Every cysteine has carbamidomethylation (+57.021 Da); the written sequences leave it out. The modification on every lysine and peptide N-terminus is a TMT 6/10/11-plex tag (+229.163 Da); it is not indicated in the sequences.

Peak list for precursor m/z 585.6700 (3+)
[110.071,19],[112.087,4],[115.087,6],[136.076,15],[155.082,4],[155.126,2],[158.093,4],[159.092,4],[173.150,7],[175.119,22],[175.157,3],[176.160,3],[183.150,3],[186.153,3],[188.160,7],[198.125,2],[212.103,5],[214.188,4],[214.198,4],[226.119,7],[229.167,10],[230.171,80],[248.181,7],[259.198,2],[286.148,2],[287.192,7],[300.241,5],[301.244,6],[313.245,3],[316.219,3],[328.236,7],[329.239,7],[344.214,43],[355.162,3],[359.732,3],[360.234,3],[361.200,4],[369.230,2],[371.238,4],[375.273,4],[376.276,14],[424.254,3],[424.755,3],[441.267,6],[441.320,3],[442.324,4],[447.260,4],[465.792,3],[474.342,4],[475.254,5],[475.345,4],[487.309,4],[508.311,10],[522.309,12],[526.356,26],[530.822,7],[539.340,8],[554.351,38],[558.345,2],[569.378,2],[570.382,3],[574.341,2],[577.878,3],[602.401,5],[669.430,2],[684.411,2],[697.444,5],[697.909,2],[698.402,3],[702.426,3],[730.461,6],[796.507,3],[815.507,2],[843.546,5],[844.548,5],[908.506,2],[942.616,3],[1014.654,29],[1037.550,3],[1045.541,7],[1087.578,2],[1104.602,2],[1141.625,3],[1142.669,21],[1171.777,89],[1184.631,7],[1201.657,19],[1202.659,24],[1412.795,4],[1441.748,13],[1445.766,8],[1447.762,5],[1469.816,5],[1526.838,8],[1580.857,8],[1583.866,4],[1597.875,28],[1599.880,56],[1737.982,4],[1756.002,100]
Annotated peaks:
m/z 175.12: y1
m/z 361.20: y2
m/z 359.73: y3++
m/z 424.25: y4++
m/z 1104.60: y6
m/z 1201.66: y7
m/z 287.19: b1
m/z 344.21: b2
m/z 441.27: b3
m/z 554.35: b4
m/z 908.51: b7
m/z 1037.55: b8
m/z 697.91: b9++
m/z 158.09: y1-NH3
m/z 1087.58: y6-NH3
m/z 1184.63: y7-NH3
m/z 259.20: a1
m/z 316.22: a2
m/z 526.36: a4
m/z 112.09: immonium R-NH3
m/z 159.09: immonium W
m/z 230.17: intact tag
m/z 424.76: y4++ isotope
m/z 1202.66: y7 isotope
Leading candidate: GGPLPQEEKWR
Estimated confidence: 99%
Lower-ranked matches: none
PTMs: only the fixed ones
Formula: C74[13C]8H129N19[15N]2O21
Monoisotopic mass: 1753.9881 Da
Share of listed intensity explained: 31%
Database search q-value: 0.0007
Source protein: pre-mRNA 3' end processing protein WDR33 (WDR33, Q9C0J8)
Protein positions: 1036-1046
Protein's organism: Homo sapiens

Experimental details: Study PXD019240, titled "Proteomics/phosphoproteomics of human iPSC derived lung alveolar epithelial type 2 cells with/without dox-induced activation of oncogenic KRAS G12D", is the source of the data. Species: Homo sapiens. Sample conditions: strain: iPSC line with NKX2-1 GFP and SFTPC tdTomato reporters; material: iPSC-derived alveolar epithelial type 2 cells; genotype: doxycycline-inducible KRAS G12D in AAVS1; extract: whole proteome; tmt mix: doxycycline vs vehicle. The proteins had been digested by trypsin. The mass spectrometer was Q Exactive HF-X. The peak lists were processed by MaxQuant, which moves fragments of known charge to their 1+ m/z.